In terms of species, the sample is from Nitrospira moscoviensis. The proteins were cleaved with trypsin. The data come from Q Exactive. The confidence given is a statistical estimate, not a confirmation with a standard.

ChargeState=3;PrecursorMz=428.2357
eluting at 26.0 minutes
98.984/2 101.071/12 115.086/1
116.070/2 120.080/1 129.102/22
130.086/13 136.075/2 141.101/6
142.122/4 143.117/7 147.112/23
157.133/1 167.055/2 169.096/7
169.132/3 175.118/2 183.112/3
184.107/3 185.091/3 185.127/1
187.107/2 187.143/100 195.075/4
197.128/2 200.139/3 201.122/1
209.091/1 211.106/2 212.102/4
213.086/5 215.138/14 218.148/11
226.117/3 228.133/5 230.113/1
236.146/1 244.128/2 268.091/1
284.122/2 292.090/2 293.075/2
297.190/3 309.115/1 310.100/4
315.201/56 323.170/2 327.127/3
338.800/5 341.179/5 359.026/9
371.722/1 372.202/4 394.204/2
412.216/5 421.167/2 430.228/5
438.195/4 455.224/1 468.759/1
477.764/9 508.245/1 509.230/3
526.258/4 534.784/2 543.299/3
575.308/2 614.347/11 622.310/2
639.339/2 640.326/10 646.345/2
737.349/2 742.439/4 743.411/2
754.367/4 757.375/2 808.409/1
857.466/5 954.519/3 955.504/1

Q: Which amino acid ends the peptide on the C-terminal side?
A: Lysine, written K.

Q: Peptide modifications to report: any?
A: No, none.

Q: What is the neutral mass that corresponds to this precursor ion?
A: Evaluating 3 × (m/z − 1.00728) gives 1281.685 Da.

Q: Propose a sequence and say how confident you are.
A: TLNPDKAIDPAK - 99%

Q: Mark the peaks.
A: a2 (187.143), y3 (315.201), y1 (147.112), y1-H2O (129.102), b2 (215.138), y1-NH3 (130.086), y2 (218.148), y6 (614.347), int. PDKAID (640.326), y9++ (477.764), int. PA (169.096), int. PA-CO (141.101), int. PDK (341.179), int. LN (228.133), int. PD (213.086), y8 (857.466), y4 (430.228), y4-H2O (412.216), y7 (742.439), int. NP (212.102), int. PD-CO (185.091), y3-H2O (297.190), y2-H2O (200.139), int. NPD (327.127), int. NP-CO (184.107), y9 (954.519), int. DK (244.128), y10++ (534.784), int. DPA (284.122), b2-H2O (197.128), y9-H2O++ (468.759), y2-NH3 (201.122), int. NPDK (455.224), y7++ (371.722), int. AI-CO (157.133), int. AI (185.127)

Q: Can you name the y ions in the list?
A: y1, y2, y3, y4, y6, y7, y8, y9 and y10.

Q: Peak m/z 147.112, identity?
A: m/z 147.112 is labelled y1, which refers to the last residue (K), charge 1+.

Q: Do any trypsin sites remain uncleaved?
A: 1 found, after K6.

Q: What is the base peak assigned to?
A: The ion a2 gives the peak at m/z 187.143; it corresponds to the first 2 residues (TL), charge 1+, minus CO.